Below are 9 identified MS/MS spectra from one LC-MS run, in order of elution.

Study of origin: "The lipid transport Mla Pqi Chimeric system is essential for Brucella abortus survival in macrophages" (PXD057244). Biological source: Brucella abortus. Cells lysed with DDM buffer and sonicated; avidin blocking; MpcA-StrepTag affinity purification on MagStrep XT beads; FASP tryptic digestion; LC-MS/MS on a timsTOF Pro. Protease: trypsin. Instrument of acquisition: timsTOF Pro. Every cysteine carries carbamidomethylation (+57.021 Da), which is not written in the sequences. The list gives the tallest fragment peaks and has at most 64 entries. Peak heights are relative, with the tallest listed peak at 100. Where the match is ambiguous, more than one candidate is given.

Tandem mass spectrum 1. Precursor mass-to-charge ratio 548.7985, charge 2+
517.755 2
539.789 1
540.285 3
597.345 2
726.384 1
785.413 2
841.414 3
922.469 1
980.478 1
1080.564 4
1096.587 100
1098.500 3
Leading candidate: VRDEITAHR, probability 90%
Protein's organism: Brucella abortus
Observed mass: 1095.582 Da
Residues the ladder does not order: V1-R2, I5-A7
Interpreted peaks:
* 1096.587 = p
* 540.285 = p-NH3++
* 841.414 = y7
* 785.413 = b7
* 597.345 = y5
* 922.469 = b8
* 539.789 = p-H2O++
* 726.384 = y6

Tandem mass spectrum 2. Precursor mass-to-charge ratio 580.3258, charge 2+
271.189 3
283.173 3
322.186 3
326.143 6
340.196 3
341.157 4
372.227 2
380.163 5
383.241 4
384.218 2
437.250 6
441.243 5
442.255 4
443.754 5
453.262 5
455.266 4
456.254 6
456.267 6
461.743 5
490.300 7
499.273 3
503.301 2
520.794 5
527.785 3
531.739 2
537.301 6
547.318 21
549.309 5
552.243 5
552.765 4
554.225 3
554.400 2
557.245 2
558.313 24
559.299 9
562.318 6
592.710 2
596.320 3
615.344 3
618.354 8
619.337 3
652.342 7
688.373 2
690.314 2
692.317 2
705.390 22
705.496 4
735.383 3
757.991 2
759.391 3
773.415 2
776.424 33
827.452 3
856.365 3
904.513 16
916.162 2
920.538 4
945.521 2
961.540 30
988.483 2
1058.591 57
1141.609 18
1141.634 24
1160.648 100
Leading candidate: TPGKASAGTITR, probability 99%
Protein's organism: Brucella abortus
Observed mass: 1158.637 Da
Residues the ladder does not order: T9-R12
Interpreted peaks:
* 1058.591 = y11
* 776.424 = y8
* 961.540 = y10
* 705.390 = y7
* 547.318 = y5
* 904.513 = y9
* 618.354 = y6
* 652.342 = b8-H2O
* 490.300 = y4
* 437.250 = b5-H2O
* 441.243 = internal-PGKAS
* 443.754 = y9-H2O++
* 520.794 = y11-H2O++
* 455.266 = b5
* 283.173 = internal-PGK
* 759.391 = y8-NH3
* 372.227 = y3-NH3
* 688.373 = y7-NH3
* 384.218 = b4

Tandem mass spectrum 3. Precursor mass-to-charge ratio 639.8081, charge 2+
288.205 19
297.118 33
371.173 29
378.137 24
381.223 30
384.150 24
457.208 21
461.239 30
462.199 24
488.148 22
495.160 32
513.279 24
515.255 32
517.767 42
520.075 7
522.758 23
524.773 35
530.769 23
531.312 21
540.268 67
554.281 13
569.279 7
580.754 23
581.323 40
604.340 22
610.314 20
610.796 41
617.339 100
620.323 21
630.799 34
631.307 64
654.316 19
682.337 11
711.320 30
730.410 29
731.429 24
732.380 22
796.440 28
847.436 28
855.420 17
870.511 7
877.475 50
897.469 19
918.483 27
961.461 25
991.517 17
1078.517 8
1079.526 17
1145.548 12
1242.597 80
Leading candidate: AESGGM[Oxidation]ISNQLR, probability 90%
Protein's organism: Brucella abortus
Observed mass: 1277.602 Da
Residues the ladder does not order: A1-E2, G4-M6, S8-Q10, L11-R12
Interpreted peaks:
* 617.339 = y5
* 631.307 = p-NH3++
* 630.799 = p-H2O++
* 730.410 = y6
* 384.150 = b5-H2O
* 513.279 = y4-NH3
* 530.769 = y10-H2O++
* 288.205 = y2
* 991.517 = y9
* 1078.517 = y10

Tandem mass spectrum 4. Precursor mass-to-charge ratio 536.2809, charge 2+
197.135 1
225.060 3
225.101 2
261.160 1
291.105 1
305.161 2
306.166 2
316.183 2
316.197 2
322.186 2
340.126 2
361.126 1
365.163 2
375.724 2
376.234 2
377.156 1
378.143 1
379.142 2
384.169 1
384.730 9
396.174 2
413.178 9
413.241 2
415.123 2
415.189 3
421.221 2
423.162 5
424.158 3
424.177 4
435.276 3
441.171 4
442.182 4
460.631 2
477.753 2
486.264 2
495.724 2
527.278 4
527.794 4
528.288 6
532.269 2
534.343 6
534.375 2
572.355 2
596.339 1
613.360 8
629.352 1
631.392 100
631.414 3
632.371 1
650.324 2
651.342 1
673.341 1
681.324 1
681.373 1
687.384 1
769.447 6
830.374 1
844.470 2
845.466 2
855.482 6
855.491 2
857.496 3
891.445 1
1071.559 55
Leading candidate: TDSHPVLFR, probability 99%
Protein's organism: Brucella abortus
Observed mass: 1070.547 Da
Residues the ladder does not order: T1-D2, F8-R9
Interpreted peaks:
* 631.392 = y5
* 1071.559 = p
* 413.178 = a4
* 384.730 = y6++
* 534.343 = y4
* 855.482 = y7
* 423.162 = b4-H2O
* 441.171 = b4
* 527.278 = p-H2O++
* 435.276 = y3
* 340.126 = internal-DSH
* 316.197 = y5++
* 322.186 = y2
* 421.221 = internal-SHPV
* 305.161 = y2-NH3
* 261.160 = internal-LF

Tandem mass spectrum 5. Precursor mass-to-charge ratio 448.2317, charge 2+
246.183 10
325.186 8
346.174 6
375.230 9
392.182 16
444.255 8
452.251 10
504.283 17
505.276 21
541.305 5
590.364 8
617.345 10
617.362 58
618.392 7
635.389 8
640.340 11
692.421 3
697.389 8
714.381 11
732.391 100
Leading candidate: YDLELSR, probability 99%
Protein's organism: Brucella abortus
Observed mass: 894.449 Da
Residues the ladder does not order: L5-R7
Interpreted peaks:
* 732.391 = y6
* 617.362 = y5
* 504.283 = y4
* 392.182 = b3
* 714.381 = y6-H2O
* 375.230 = y3

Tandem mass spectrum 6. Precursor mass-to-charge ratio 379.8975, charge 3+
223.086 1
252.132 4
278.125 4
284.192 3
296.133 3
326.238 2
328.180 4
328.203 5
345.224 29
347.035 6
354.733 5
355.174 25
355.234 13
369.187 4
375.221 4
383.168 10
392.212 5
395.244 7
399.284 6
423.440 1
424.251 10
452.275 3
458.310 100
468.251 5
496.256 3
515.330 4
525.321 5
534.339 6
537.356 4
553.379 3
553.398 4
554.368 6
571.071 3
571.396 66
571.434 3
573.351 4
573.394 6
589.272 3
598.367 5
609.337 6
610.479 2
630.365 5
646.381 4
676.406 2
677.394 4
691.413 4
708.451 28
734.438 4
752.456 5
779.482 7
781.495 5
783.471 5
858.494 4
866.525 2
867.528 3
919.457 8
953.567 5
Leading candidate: AISSAHIIGIR, probability 99%
Protein's organism: Brucella abortus
Observed mass: 1136.671 Da
Residues the ladder does not order: A1-I2, G9-R11
Interpreted peaks:
* 458.310 = y4
* 571.396 = y5
* 345.224 = y3
* 708.451 = y6
* 383.168 = internal-SSAH
* 779.482 = y7
* 554.368 = y5-NH3
* 328.203 = y3-NH3
* 354.733 = y6++
* 953.567 = y9
* 691.413 = y6-NH3
* 866.525 = y8

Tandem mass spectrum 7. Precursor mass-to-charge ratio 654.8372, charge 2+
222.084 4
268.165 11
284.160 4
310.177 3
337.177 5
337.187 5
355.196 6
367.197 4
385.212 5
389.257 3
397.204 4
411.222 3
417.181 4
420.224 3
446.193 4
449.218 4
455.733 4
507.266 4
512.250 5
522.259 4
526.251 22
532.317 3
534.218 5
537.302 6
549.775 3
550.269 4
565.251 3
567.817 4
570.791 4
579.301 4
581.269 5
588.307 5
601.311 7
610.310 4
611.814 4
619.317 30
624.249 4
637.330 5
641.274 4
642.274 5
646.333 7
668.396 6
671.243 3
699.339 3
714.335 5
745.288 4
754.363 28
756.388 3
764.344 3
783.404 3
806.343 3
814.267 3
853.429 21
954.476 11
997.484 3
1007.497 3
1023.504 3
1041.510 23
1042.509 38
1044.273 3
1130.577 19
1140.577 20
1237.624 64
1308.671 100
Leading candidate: APVSTVLDESYK, probability 99%
Protein's organism: Brucella abortus
Observed mass: 1307.660 Da
Residues the ladder does not order: Y11-K12
Interpreted peaks:
* 1308.671 = p
* 1237.624 = y11
* 619.317 = y11++
* 754.363 = y6
* 1041.510 = y9
* 526.251 = y4
* 853.429 = y7
* 1140.577 = y10
* 268.165 = b3
* 954.476 = y8
* 646.333 = p-NH3++
* 355.196 = b4
* 537.302 = b6-H2O
* 668.396 = b7
* 337.187 = b4-H2O
* 512.250 = y9-H2O++
* 397.204 = y3
* 284.160 = internal-PVS
* 610.310 = y11-H2O++
* 624.249 = y5-NH3
* 641.274 = y5
* 570.791 = y10++
* 310.177 = y2
* 1023.504 = y9-H2O

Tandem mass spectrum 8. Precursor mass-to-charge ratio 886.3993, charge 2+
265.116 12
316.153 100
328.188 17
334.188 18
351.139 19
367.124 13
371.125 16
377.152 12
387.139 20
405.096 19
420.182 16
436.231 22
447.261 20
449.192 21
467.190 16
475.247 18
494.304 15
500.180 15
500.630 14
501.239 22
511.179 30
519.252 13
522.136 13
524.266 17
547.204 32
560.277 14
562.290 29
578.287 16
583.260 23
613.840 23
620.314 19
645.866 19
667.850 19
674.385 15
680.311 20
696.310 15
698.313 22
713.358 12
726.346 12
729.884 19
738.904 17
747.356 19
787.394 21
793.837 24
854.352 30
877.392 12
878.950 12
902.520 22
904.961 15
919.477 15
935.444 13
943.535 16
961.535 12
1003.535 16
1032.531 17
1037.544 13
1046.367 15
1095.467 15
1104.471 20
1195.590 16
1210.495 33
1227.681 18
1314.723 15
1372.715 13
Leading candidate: DSLFVDCSTIDADSAR, probability 90%
Protein's organism: Brucella abortus
Observed mass: 1770.784 Da
Residues the ladder does not order: D1-L3, F4-V5, S8-T9, I10-D11, A12-R16
Interpreted peaks:
* 316.153 = b3
* 1210.495 = y11
* 562.290 = b5
* 501.239 = y5-H2O
* 447.261 = internal-SLFV
* 747.356 = y7
* 1095.467 = y10
* 519.252 = y5
* 935.444 = y9
* 877.392 = p-H2O++

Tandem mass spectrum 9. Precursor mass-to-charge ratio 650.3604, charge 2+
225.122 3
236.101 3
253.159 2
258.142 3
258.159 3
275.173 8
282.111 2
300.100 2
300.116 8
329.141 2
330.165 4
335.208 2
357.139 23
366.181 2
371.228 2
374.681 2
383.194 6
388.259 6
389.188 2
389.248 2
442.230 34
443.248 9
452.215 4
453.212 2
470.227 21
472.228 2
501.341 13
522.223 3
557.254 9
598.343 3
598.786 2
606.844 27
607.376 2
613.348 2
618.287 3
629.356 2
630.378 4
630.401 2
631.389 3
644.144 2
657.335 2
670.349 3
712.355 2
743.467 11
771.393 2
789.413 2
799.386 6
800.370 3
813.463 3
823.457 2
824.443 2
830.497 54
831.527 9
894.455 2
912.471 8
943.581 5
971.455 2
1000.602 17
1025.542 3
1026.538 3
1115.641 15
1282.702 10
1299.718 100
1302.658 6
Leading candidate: SPDGISIELIQK, probability 99%
Protein's organism: Brucella abortus
Observed mass: 1298.706 Da
Residues the ladder does not order: Q11-K12
Interpreted peaks:
* 1299.718 = p
* 830.497 = y7
* 442.230 = a5
* 606.844 = y11++
* 357.139 = b4
* 470.227 = b5
* 1000.602 = y9
* 1115.641 = y10
* 501.341 = y4
* 743.467 = y6
* 443.248 = internal-ISIE
* 557.254 = b6
* 275.173 = y2
* 912.471 = b9
* 300.116 = b3
* 388.259 = y3
* 383.194 = internal-PDGI
* 799.386 = b8
* 943.581 = y8
* 630.378 = y5
* 330.165 = internal-SIE
* 452.215 = b5-H2O
* 670.349 = b7
* 1026.538 = b10 isotope
* 813.463 = y7-NH3
* 1025.542 = b10
* 258.142 = y2-NH3
* 598.343 = y11-NH3++
* 771.393 = a8
* 613.348 = y5-NH3
* 371.228 = y3-NH3
* 282.111 = b3-H2O
* 894.455 = b9-H2O